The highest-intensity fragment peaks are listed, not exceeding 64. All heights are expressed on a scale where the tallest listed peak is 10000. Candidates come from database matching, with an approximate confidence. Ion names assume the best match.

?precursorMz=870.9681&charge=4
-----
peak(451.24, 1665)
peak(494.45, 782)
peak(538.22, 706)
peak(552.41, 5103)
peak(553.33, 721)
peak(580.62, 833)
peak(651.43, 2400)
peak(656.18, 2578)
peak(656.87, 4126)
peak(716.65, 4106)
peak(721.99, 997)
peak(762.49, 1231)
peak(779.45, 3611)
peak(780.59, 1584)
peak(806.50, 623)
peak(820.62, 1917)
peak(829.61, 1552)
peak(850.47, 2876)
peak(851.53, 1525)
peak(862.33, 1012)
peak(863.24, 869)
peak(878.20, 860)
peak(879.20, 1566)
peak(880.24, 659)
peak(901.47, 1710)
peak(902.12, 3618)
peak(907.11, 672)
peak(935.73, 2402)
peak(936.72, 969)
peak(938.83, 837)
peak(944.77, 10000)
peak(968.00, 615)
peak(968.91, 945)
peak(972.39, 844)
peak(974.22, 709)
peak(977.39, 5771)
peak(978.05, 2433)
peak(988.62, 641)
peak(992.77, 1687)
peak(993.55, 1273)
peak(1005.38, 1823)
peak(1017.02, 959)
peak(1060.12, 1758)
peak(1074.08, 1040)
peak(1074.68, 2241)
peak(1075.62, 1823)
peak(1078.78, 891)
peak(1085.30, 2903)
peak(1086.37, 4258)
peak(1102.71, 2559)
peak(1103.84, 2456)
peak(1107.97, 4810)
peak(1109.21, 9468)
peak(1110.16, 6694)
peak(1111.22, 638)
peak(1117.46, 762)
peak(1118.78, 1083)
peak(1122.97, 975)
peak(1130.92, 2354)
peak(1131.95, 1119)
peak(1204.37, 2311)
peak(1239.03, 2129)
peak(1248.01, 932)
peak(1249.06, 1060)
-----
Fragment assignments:
- 451.24: y1 +K[TMTpro]
- 552.41: y2 +T
- 651.43: y3 +V
- 779.45: y4 +Q
- 850.47: y5 +A
- 494.45: y6^2 +H
- 1074.68: y7 +S
- 806.50: y11^2
- 721.99: b7^2
- 829.61: b9^2 +NT
- 879.20: b10^2 +V
- 992.77: b12^2 +LN
- 1074.08: b13^2 +Y
- 1130.92: b14^2 +I
- 1204.37: b15^2 +F
- 1248.01: b16^2 +S
- 977.39: b20^3
- 762.49: y4-17 or y17^3
- 935.73: b11^2 or y19^3
- 553.33: y2+i
- 780.59: y4+i
- 851.53: y5+i
- 1075.62: y7+i
Rank 1: [TMTpro]-EENK[TMTpro]SDMNTVLNYIFSHAQVTK[TMTpro] (high, 99%)
Mods: a TMTpro tag on the N-terminus, a TMTpro tag on K4 and a TMTpro tag on K22; Calculated mass: 3479.8540 Da; Matched intensity: 34%; Bonds covered: 14 of 21

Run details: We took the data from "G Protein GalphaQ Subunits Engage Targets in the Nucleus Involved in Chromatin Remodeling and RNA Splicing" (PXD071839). The biological material was derived from Homo sapiens. Sample details: strain: HEK293A; material: cells; extract: streptavidin pulldown of biotinylated proteins; multiplexed conditions: Galphaq(Q209L)-TurboID, Galphaq(wild type)-TurboID, TurboID-CaaX control. The protein sample was treated with trypsin for digestion. The mass spectrometer used was Orbitrap Fusion, with CID as the fragmentation method. Fragment tolerance: 0.5 m/z.